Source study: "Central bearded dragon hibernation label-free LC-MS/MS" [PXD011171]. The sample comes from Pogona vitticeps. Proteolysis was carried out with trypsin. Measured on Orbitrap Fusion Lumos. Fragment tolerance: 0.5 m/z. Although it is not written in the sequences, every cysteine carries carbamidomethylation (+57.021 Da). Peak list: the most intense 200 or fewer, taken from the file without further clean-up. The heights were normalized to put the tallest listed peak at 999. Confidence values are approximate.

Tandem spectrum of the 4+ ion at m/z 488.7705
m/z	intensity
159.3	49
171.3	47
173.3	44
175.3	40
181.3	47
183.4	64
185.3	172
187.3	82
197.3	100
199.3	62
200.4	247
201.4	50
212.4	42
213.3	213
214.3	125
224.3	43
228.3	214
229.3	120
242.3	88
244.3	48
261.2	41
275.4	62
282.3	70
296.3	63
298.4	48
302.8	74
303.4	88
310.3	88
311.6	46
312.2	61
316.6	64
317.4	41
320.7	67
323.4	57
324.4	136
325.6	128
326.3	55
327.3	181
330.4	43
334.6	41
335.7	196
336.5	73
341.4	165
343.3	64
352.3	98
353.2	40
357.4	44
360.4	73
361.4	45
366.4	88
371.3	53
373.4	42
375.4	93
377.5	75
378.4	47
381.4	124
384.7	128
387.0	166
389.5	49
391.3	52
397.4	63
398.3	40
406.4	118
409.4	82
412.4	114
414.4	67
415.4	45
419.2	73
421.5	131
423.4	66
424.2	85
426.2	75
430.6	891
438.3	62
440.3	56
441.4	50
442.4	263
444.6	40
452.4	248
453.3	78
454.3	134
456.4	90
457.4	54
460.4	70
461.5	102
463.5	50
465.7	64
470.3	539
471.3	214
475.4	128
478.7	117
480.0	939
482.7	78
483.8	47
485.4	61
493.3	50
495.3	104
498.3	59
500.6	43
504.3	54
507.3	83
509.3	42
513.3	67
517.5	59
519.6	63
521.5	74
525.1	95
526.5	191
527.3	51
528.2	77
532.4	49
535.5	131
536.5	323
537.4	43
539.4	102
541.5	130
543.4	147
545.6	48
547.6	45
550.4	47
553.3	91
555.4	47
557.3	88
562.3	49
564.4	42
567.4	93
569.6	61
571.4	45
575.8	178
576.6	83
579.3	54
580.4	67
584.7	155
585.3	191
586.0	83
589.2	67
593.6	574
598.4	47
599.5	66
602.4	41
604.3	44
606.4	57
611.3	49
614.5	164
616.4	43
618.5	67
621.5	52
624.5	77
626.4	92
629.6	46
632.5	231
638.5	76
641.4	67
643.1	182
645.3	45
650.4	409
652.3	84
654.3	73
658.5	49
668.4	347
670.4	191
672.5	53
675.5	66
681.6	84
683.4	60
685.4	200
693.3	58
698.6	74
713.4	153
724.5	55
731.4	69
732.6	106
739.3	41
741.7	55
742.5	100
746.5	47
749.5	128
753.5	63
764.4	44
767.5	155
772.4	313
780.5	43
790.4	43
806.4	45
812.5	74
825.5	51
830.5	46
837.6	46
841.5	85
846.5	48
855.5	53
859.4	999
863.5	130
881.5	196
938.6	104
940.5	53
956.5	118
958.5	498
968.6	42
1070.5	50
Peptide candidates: {"QLVEPTVNLVSSAAHMKK": "99%"}
Modified residues: none
Formula: C85H146N24O26S
Monoisotopic mass: 1951.0561 Da
Precursor mass error: -1.6 ppm
Cleavages seen: 11 of 17
Source protein: Mitochondrial proton/calcium exchanger protein (LETM1, A0A6J0ULH2)
Position in protein: 541-558
Species: Pogona vitticeps
Measured neutral mass: 1951.053 Da
Order not shown by the fragments: Q1-E4, H15-K18
Identified fragments: 543.4 [y4] | 614.5 [y5] | 685.4 [y6] | 772.4 [y7] | 859.4 [y8] | 958.5 [y9] | 480.0 [y9^2+] | 536.5 [y10^2+] | 593.6 [y11^2+] | 643.1 [y12^2+] | 470.3 [b4] | 567.4 [b5] | 668.4 [b6] | 767.5 [b7] | 881.5 [b8] | 841.5 [y8-H2O] | 650.4 [b6-H2O] | 863.5 [b8-H2O] | 471.3 [b4 iso1]